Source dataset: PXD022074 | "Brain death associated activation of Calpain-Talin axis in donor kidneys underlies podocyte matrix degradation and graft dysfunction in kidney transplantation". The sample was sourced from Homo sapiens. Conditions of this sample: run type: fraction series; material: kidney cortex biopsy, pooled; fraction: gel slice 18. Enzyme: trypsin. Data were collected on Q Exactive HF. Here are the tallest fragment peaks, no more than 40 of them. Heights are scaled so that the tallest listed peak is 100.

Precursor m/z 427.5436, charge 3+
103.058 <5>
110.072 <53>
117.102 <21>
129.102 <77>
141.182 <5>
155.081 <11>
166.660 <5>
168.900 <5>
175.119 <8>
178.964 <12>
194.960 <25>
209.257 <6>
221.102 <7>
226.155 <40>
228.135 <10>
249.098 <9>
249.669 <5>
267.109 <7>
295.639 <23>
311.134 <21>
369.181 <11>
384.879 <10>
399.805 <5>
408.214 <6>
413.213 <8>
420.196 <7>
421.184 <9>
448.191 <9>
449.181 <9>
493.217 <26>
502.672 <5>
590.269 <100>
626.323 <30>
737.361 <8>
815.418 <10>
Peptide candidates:
  QAEHPKPSAC(cam)R (fairly high, 90%)
Modifications: carbamidomethylation on C10
Monoisotopic mass: 1279.6092 Da
Mass error: -0.1 ppm
Intensity explained: 53%
Bond coverage: 4 of 10
Organism: Homo sapiens
Measured neutral mass: 1279.609 Da
Order not fixed by the main ion series: Q1-H4, P5-K6, S8-C10
Matched peaks: y1 = 175.12; y4 = 493.22; y5 = 590.27; y5²⁺ = 295.64; y7 = 815.42; y7²⁺ = 408.21; b3-H2O = 311.13; b4-H2O = 448.19; b4-NH3 = 449.18; int PK = 226.16; int EH-H2O = 249.10; int EH = 267.11; imm. H = 110.07